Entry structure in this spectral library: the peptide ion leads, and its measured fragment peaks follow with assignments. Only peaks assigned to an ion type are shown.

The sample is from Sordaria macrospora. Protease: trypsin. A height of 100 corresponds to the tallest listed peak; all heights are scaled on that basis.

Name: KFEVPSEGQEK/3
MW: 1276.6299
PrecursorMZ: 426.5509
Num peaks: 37
101.070 4 Imm-Q
101.107 4 a1
102.055 22 Imm-E
120.081 9 Imm-F
129.102 53 y1-H2O
130.086 9 y1-NH3
147.113 14 y1
157.097 6 internal-PS-CO
167.081 6 internal-PS-H2O
185.092 7 internal-PS
199.071 7 internal-SE-H2O
217.081 5 internal-SE
248.175 4 a2
249.122 9 internal-FE-CO
258.146 19 y2-H2O
259.144 6 b2-NH3
276.159 18 y2
277.118 33 internal-FE
315.129 8 internal-EGQ
376.188 10 internal-FEV
378.680 6 y7-H2O^2
386.205 6 y3-H2O
387.199 21 b3-H2O
388.187 9 b3-NH3
405.213 31 b3
461.235 71 y4
476.285 22 a4
486.269 14 b4-H2O
487.255 13 b4-NH3
504.281 100 b4
572.266 17 y5-H2O
590.278 34 y5
659.300 9 y6-H2O
670.358 9 b6-H2O
677.309 62 y6
756.351 21 y7-H2O
774.367 48 y7
Estimated probability: 99%

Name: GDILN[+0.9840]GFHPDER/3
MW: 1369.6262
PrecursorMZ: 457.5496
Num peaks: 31
110.071 41 Imm-H
120.081 17 Imm-F
145.061 8 a2
158.092 1 y1-NH3
173.056 11 b2
175.119 16 y1
199.181 14 internal-IL-CO
201.124 13 internal-DI-CO
227.176 3 internal-IL
229.117 6 internal-DI
258.624 2 y4^2
285.135 4 internal-FH
286.139 26 b3
304.161 100 y2
318.148 2 y5-H2O^2
342.156 8 internal-GFH
350.145 4 internal-HPD
400.687 2 y6^2
419.186 5 y3
429.197 32 y7^2
477.706 3 y8-H2O^2
478.198 2 y8-NH3^2
499.215 4 y4-NH3
516.242 97 y4
599.796 2 y10^2
653.301 71 y5
800.366 4 y6
857.392 13 y7
972.419 66 y8
1067.488 5 b10
1085.501 44 y9
Estimated probability: 99%